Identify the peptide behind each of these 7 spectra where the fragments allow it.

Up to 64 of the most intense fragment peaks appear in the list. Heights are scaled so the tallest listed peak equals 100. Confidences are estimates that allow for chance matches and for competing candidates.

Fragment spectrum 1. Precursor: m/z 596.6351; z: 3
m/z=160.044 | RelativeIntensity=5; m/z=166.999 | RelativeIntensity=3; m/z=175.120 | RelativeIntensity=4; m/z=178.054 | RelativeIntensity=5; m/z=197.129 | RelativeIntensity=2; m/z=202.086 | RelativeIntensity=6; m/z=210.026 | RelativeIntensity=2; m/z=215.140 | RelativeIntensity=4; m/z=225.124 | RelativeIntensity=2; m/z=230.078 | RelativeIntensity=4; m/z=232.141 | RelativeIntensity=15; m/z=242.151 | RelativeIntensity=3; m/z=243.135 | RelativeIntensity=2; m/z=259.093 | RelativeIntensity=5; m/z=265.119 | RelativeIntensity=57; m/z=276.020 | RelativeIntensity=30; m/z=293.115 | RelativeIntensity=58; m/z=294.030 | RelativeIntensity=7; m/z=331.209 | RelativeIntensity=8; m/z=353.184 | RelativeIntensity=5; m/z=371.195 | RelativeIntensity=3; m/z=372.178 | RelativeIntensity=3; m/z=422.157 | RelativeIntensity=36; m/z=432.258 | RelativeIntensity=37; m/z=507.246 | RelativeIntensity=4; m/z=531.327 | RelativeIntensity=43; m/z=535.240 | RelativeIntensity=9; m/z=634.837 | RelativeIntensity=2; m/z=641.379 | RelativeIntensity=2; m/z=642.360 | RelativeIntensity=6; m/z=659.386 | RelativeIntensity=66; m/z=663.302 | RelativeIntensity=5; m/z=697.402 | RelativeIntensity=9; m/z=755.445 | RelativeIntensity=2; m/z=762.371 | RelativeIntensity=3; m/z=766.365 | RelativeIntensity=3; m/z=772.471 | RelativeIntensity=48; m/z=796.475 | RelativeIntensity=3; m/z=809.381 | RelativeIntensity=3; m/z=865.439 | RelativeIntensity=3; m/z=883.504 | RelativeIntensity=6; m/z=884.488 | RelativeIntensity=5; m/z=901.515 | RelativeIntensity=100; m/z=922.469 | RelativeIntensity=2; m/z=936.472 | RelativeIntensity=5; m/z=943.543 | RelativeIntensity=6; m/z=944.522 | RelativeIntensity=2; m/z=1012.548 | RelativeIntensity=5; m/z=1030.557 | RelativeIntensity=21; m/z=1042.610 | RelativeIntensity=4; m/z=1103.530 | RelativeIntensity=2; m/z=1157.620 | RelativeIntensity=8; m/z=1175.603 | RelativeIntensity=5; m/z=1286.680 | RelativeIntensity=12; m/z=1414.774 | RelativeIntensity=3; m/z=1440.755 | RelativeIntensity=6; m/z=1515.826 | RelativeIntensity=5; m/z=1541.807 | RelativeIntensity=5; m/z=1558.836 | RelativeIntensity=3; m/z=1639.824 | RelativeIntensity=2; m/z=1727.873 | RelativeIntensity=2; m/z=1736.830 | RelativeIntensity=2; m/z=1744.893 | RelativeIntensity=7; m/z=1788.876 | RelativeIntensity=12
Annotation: 697.402 y6; 796.475 y7; 943.543 y8; 1042.610 y9; 1286.680 y11; 1558.836 y13; 230.078 b2; 634.837 y11-H2O^2; 1440.755 y12-NH3; 1541.807 y13-NH3; 202.086 a2
Peptide: NDTK[+43.0058]EDVFVHQTAIK
How sure: 40%
Precursor neutral mass: 1786.883 Da

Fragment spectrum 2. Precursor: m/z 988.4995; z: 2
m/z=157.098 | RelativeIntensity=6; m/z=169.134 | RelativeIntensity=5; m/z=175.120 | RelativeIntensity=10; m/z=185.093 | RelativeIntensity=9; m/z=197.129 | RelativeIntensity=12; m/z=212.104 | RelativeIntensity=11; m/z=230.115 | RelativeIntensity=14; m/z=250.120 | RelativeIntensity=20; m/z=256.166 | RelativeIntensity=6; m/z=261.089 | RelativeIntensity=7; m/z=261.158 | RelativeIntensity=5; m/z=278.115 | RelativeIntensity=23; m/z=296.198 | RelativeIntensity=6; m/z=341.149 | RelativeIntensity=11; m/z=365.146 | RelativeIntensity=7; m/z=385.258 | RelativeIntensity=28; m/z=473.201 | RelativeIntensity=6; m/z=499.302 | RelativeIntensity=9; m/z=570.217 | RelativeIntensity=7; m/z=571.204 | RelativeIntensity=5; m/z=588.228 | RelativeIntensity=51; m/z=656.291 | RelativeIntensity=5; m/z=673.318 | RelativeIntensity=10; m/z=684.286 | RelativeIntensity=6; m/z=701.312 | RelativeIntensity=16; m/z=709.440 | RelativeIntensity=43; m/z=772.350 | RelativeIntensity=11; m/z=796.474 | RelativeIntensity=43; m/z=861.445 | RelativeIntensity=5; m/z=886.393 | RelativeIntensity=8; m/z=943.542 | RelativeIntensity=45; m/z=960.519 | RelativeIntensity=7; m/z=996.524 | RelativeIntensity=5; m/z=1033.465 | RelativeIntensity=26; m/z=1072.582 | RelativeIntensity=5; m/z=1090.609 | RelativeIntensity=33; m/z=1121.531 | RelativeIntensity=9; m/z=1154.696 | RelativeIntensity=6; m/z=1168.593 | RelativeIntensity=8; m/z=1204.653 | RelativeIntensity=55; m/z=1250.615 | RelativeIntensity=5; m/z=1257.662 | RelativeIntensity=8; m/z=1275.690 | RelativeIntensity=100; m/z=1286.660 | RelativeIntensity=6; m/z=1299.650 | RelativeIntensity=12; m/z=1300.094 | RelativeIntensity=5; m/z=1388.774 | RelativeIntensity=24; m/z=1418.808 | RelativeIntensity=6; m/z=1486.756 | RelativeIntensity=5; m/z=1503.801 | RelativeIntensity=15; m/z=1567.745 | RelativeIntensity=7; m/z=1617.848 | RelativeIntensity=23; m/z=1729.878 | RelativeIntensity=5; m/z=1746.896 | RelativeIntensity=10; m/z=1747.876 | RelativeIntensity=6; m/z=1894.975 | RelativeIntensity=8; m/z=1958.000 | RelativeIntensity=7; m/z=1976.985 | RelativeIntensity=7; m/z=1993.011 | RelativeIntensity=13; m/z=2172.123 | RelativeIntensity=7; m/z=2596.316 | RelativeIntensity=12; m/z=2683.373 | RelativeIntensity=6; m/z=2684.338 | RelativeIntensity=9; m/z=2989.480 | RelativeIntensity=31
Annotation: 175.120 y1; 385.258 y3; 499.302 y4; 709.440 y6; 796.474 y7; 943.542 y8; 1090.609 y9; 1204.653 y10; 1275.690 y11; 1388.774 y12; 1503.801 y13; 1617.848 y14; 1746.896 y15; 230.115 b2; 473.201 b4; 588.228 b5; 701.312 b6; 772.350 b7; 886.393 b8; 1033.465 b9; 1729.878 y15-NH3; 212.104 b2-H2O; 341.149 b3-H2O; 570.217 b5-H2O; 571.204 b5-NH3; 684.286 b6-NH3; 673.318 a6; 157.098 int. SP-CO; 185.093 int. SP
Peptide: [+57.0215]-ATENDIANFFSPLNPIR
How sure: 50%
Precursor neutral mass: 1974.984 Da

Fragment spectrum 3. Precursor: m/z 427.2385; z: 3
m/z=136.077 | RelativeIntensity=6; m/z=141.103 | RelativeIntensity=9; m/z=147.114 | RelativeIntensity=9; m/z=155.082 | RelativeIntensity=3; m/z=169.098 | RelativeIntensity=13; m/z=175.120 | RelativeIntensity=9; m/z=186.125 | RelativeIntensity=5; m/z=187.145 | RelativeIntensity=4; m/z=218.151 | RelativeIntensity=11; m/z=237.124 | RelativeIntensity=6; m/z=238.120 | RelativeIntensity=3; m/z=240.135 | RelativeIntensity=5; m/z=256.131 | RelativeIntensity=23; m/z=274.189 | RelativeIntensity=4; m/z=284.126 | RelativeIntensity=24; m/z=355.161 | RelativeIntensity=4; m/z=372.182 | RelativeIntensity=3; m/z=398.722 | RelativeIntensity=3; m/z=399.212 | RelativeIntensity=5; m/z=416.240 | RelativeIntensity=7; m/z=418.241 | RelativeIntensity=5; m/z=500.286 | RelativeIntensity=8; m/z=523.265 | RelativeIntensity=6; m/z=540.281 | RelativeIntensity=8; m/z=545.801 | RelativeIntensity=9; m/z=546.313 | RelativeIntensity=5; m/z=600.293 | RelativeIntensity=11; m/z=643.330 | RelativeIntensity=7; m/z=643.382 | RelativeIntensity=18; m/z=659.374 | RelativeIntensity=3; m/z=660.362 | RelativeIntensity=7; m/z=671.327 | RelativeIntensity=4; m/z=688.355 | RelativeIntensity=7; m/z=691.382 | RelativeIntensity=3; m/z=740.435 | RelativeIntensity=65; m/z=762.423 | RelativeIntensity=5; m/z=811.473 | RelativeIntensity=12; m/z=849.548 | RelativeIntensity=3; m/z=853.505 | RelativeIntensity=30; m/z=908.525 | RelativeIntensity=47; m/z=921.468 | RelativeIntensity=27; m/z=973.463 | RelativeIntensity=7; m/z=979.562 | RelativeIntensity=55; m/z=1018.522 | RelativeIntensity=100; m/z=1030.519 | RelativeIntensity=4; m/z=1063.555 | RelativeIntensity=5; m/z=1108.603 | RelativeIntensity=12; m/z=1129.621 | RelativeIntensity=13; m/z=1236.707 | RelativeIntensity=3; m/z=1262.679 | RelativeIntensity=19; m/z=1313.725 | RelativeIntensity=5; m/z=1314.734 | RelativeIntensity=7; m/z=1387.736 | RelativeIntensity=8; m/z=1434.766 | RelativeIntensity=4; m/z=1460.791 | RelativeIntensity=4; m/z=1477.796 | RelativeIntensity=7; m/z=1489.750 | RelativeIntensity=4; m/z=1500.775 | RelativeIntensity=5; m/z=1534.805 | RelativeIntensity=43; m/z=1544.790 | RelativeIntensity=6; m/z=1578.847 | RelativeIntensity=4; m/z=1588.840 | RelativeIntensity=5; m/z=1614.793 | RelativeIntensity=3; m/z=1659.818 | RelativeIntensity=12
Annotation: 147.114 y1; 218.151 y2; 643.382 y6; 740.435 y7; 811.473 y8; 908.525 y9; 979.562 y10; 1108.603 y11; 540.281 b5; 545.801 y11-H2O^2; 284.126 b2-NH3; 355.161 b3-NH3; 240.135 int. APA
Peptide: [+43.0058]-KEAPAPPKAEAK
How sure: 55%
Next best: K[+43.0058]EAPAPPKAEAK, probability 35%
Protein: Large ribosomal subunit protein uL23 (RPL23A, P62750) | Precursor neutral mass: 1278.694 Da

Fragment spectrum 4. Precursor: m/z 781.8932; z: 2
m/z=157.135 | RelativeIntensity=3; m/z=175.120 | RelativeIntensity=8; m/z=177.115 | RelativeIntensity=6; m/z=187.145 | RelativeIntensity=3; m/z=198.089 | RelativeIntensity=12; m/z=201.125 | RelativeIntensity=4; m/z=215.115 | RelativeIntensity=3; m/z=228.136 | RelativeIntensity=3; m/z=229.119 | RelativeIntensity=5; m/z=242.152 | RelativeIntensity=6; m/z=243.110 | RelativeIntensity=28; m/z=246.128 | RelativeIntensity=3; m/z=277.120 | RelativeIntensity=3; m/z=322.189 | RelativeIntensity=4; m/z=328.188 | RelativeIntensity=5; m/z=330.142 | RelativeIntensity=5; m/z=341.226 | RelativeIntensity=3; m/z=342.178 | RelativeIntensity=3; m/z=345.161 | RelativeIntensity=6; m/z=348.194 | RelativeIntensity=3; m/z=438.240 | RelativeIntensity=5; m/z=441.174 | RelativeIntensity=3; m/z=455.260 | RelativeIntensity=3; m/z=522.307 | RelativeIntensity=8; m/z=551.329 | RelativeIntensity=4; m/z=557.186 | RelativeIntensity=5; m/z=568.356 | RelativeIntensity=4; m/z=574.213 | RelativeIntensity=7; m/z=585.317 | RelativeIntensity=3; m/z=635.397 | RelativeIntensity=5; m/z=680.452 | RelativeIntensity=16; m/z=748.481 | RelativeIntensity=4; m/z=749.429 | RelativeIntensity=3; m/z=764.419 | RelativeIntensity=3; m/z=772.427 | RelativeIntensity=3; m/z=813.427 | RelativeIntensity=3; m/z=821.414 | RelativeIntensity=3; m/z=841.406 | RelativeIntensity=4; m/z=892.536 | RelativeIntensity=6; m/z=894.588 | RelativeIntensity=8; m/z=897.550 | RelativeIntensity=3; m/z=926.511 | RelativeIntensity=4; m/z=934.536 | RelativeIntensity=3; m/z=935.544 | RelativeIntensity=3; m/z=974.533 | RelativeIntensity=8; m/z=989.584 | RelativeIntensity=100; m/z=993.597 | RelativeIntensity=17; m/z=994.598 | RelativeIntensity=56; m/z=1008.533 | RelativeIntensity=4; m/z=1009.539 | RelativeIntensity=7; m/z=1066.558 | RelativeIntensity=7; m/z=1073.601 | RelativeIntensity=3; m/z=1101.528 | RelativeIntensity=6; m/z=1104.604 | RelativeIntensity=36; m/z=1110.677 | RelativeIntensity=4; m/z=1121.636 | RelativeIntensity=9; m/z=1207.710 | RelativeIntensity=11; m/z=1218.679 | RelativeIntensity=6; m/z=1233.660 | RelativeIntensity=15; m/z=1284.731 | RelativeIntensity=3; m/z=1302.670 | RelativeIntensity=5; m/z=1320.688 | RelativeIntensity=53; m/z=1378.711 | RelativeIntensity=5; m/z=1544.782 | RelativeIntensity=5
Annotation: 175.120 y1; 322.189 y2; 522.307 y4; 635.397 y5; 748.481 y6; 892.536 y8; 989.584 y9; 1104.604 y10; 1233.660 y11; 1320.688 y12; 243.110 b2; 330.142 b3; 574.213 b5; 1302.670 y12-H2O; 441.174 b4-H2O; 557.186 b5-NH3; 215.115 a2; 201.125 int. SL; 348.194 int. SLF
Peptide: [+57.0215]-GQSEDPGSLLSLFR
How sure: 65%
Precursor neutral mass: 1561.772 Da

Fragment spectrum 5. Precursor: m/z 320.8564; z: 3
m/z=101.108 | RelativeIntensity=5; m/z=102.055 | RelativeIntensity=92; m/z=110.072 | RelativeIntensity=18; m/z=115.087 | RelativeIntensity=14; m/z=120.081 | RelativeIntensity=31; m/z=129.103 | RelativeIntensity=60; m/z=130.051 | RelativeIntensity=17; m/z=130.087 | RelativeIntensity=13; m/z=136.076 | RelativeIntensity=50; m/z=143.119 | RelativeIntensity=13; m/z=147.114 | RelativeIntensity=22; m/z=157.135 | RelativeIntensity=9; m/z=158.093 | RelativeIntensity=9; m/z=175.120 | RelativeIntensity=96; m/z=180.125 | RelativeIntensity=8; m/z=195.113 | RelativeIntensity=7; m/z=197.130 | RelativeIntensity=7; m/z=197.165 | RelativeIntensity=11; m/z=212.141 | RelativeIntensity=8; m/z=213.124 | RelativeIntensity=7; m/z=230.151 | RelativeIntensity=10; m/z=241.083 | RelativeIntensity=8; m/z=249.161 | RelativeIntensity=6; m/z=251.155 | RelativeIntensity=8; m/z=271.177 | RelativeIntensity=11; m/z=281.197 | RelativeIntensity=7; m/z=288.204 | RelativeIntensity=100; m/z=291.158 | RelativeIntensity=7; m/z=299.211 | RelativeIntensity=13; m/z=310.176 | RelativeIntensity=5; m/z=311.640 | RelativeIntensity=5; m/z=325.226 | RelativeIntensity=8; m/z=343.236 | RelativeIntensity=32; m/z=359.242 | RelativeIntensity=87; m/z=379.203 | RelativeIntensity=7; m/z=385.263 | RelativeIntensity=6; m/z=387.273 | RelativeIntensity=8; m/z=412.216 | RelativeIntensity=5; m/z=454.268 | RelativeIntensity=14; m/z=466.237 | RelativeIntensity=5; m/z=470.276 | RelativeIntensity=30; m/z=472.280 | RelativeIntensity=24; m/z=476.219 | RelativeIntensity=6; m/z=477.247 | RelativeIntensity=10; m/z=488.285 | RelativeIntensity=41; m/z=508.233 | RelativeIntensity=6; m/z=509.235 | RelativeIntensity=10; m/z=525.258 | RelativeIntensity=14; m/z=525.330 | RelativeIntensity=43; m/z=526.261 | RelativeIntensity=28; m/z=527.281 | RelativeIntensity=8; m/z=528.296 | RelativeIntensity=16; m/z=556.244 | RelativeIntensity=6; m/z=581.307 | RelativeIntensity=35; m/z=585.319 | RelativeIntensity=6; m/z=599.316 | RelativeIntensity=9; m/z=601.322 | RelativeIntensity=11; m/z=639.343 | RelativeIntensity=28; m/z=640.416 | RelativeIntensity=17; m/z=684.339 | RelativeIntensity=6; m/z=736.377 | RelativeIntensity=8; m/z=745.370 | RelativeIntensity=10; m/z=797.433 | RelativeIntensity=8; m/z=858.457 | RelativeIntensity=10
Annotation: 175.120 y1; 288.204 y2; 359.242 y3; 180.125 y3^2; 488.285 y4; 230.151 b2; 343.236 b3; 472.280 b4; 601.322 b5; 158.093 y1-NH3; 271.177 y2-NH3; 470.276 y4-H2O; 599.316 y5-H2O; 212.141 b2-H2O; 213.124 b2-NH3; 325.226 b3-H2O; 454.268 b4-H2O; 101.108 a1; 102.055 immonium E
Peptide: KTLEEAIR at M+1
How sure: 99%
Mods: none | Formula: C41H74N12O14 | Explained intensity: 49% | Protein: Annexin A11 (ANXA11, P50995) | Precursor neutral mass: 959.547 Da (M+1 peak)

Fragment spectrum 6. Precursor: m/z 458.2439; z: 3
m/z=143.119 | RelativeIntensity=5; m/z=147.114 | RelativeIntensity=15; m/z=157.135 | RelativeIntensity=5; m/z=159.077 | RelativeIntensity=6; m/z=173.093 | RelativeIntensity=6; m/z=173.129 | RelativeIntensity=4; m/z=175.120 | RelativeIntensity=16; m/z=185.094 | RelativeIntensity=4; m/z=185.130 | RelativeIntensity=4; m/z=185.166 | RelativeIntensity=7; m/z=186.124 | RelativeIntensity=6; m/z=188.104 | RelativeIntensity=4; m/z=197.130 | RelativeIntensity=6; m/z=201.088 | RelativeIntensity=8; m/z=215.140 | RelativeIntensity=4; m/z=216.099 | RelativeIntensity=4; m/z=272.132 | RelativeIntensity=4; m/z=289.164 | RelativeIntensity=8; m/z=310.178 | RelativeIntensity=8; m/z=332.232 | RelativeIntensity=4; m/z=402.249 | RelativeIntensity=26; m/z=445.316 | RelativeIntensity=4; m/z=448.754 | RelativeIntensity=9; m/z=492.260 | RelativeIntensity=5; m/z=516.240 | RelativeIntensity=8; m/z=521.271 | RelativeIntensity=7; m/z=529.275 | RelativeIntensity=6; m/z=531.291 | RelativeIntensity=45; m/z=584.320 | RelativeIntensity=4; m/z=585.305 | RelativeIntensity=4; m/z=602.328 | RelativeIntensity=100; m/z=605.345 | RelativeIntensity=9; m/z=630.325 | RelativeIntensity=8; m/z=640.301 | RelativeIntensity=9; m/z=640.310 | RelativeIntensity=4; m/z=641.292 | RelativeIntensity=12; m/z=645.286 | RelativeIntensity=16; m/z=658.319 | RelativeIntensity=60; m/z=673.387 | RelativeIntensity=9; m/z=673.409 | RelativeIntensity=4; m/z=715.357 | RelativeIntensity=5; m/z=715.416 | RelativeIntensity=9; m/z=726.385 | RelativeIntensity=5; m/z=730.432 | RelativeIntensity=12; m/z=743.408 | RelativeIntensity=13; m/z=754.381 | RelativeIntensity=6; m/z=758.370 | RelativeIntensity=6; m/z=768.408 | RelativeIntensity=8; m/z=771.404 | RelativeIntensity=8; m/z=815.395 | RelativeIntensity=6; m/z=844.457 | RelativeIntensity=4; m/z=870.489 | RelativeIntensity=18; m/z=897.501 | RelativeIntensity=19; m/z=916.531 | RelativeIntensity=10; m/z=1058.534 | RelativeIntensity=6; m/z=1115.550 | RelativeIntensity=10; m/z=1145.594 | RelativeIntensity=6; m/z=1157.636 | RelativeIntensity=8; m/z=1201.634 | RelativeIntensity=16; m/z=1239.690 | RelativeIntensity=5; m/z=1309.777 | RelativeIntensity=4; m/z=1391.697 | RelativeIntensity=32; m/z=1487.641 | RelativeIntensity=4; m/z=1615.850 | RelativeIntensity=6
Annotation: 175.120 y1; 289.164 y2; 402.249 y3; 531.291 y4; 602.328 y5; 715.416 y6; 844.457 y7; 1157.636 y9; 216.099 b2; 529.275 b4; 658.319 b5; 771.404 b6; 584.320 y5-H2O; 585.305 y5-NH3; 640.310 b5-H2O; 641.292 b5-NH3; 754.381 b6-NH3; 188.104 a2; 630.325 a5; 743.408 a6; 157.135 int. IA-CO; 173.093 int. AE-CO; 185.130 int. IA; 201.088 int. AE
Peptide: NTK[+57.0215]QEIAEINR
How sure: 70%
Precursor neutral mass: 1371.710 Da

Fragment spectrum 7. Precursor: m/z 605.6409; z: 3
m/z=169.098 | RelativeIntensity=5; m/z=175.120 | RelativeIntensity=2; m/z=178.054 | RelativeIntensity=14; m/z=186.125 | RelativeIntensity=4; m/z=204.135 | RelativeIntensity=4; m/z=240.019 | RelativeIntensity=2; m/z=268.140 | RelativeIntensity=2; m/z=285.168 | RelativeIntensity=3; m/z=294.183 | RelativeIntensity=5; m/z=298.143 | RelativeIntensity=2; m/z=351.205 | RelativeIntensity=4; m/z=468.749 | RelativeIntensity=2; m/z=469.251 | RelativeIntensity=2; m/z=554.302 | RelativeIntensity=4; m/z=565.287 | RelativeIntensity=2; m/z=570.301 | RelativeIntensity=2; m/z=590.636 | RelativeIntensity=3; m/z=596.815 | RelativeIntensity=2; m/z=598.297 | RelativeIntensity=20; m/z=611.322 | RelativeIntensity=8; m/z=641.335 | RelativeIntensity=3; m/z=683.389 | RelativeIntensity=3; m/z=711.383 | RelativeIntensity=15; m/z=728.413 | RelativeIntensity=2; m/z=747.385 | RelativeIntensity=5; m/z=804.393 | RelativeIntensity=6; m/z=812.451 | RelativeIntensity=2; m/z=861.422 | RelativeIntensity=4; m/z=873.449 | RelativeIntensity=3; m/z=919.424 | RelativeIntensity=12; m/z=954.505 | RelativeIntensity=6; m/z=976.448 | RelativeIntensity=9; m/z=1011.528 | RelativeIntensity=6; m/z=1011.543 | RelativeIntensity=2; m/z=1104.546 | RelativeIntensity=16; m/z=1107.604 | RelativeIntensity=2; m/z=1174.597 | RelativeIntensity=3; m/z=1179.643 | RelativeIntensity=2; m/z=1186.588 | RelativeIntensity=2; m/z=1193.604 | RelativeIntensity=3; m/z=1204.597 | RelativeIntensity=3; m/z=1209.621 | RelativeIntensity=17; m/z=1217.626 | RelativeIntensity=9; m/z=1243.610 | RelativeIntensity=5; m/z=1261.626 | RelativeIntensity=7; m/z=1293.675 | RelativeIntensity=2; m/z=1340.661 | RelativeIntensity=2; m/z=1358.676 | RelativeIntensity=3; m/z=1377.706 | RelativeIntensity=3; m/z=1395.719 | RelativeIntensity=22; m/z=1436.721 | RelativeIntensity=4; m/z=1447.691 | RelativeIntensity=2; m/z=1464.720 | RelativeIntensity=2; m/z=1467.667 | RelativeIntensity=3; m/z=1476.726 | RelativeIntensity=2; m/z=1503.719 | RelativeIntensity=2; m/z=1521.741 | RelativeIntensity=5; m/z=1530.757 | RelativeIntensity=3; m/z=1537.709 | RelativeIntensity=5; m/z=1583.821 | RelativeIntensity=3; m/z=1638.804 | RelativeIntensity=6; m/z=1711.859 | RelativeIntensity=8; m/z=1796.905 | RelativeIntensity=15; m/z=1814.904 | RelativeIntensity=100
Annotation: 294.183 y2; 554.302 y4; 641.335 y5; 804.393 y6; 919.424 y7; 1104.546 y8; 1217.626 y9; 1530.757 y12; 285.168 b2; 469.251 b4; 598.297 b5; 711.383 b6; 1011.528 b8; 1174.597 b9; 1261.626 b10; 1358.676 b11; 1521.741 b12; 268.140 b2-NH3; 1243.610 b10-H2O; 1340.661 b11-H2O; 1503.719 b12-H2O; 570.301 a5; 683.389 a6
Peptide: QRPSEIK[+57.0215]DYSPYFK
How sure: 60%
Next best: QRPSEIKD[+57.0215]YSPYFK, probability 10%
Precursor neutral mass: 1813.901 Da

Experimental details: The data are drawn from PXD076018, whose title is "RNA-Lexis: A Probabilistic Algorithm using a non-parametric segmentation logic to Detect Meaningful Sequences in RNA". Origin (species): Homo sapiens. Digestion of the proteins employed trypsin. Data were collected on Orbitrap Exploris 480. Multiply charged fragments may be listed at their singly charged m/z, since the data were charge-deconvoluted.